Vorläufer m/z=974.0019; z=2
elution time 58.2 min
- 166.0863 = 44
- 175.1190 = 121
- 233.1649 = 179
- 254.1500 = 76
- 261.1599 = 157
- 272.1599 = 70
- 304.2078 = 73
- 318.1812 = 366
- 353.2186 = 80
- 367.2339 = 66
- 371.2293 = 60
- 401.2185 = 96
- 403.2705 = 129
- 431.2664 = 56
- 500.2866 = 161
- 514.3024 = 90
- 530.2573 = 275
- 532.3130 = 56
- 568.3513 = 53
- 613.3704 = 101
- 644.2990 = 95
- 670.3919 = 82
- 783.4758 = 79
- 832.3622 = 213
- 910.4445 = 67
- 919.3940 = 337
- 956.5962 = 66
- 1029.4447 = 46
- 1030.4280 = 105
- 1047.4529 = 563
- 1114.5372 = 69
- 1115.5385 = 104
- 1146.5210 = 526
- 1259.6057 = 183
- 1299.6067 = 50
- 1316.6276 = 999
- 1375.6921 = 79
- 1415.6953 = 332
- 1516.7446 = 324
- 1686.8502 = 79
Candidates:
  FLGLTVGLVQSGMNPEER: 0.99
Modifications: none; Mass error: -2.0 ppm; Matched intensity: 86%; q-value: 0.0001; Protein match: Protein translocase subunit SecA (secA, Q55709); Taxon: Synechocystis sp.; Neutral mass: 1945.989 Da; Residues the ladder does not order: F1-L2, G12-M13, P15-E17
Peak assignments:
- 166.0863 = 44 "none"
- 175.1190 = 121 "y1"
- 233.1649 = 179 "a2"
- 254.1500 = 76 "int(GLT-18)"
- 261.1599 = 157 "b2"
- 272.1599 = 70 "int(GLT)"
- 304.2078 = 73 "none"
- 318.1812 = 366 "b3"
- 353.2186 = 80 "none"
- 367.2339 = 66 "none"
- 371.2293 = 60 "int(GLTV)"
- 401.2185 = 96 "none"
- 403.2705 = 129 "a4"
- 431.2664 = 56 "b4"
- 500.2866 = 161 "none"
- 514.3024 = 90 "b5-18"
- 530.2573 = 275 "y4"
- 532.3130 = 56 "b5"
- 568.3513 = 53 "none"
- 613.3704 = 101 "b6-18"
- 644.2990 = 95 "y5"
- 670.3919 = 82 "b7-18"
- 783.4758 = 79 "b8-18"
- 832.3622 = 213 "y7"
- 910.4445 = 67 "none"
- 919.3940 = 337 "y8"
- 956.5962 = 66 "none"
- 1029.4447 = 46 "y9-18"
- 1030.4280 = 105 "y9-17"
- 1047.4529 = 563 "y9"
- 1114.5372 = 69 "none"
- 1115.5385 = 104 "none"
- 1146.5210 = 526 "y10"
- 1259.6057 = 183 "y11"
- 1299.6067 = 50 "y12-17"
- 1316.6276 = 999 "y12"
- 1375.6921 = 79 "none"
- 1415.6953 = 332 "y13"
- 1516.7446 = 324 "y14"
- 1686.8502 = 79 "y16"

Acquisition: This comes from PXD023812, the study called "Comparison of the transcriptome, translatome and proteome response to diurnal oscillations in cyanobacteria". Sample source (organism): Synechocystis sp. PCC 6803 substr. GT-I. The peptides result from digestion with trypsin. Acquired on Q Exactive HF with HCD.